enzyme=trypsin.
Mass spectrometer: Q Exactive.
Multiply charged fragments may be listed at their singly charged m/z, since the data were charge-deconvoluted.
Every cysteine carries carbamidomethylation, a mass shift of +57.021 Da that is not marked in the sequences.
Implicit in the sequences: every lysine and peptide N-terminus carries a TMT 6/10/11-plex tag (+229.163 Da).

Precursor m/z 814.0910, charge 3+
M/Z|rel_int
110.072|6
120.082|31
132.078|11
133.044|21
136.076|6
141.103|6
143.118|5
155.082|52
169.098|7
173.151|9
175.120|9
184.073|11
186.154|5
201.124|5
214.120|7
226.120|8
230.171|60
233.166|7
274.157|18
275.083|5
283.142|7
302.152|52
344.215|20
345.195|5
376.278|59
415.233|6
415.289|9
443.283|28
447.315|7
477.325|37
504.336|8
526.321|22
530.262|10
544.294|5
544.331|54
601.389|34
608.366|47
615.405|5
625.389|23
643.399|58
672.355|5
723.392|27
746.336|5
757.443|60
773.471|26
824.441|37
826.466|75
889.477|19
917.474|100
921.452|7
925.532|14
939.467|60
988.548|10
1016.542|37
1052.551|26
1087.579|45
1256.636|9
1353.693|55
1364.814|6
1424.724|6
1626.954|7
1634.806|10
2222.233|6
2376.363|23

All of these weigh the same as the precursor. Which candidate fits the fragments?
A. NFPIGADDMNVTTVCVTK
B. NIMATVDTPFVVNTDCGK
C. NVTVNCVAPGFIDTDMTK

Option C.

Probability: 99%
Fragment annotation: 376.278 y1, 477.325 y2, 608.366 y3, 723.392 y4, 824.441 y5, 939.467 y6, 1052.551 y7, 1256.636 y9, 1353.693 y10, 1424.724 y11, 344.215 b1, 443.283 b2, 544.331 b3, 643.399 b4, 757.443 b5, 917.474 b6, 1016.542 b7, 1087.579 b8, 921.452 y6-H2O, 526.321 b3-H2O, 625.389 b4-H2O, 415.289 a2, 615.405 a4, 889.477 a6, 988.548 a7, 141.103 int. AP-CO, 155.082 int. PG, 169.098 int. AP, 201.124 int. VT, 214.120 int. VN, 226.120 int. APG, 275.083 int. NC, 302.152 int. PGF, 415.233 int. PGFI, 530.262 int. PGFID, 120.082 immonium F, 133.044 immonium C(cam), 230.171 cleaved tag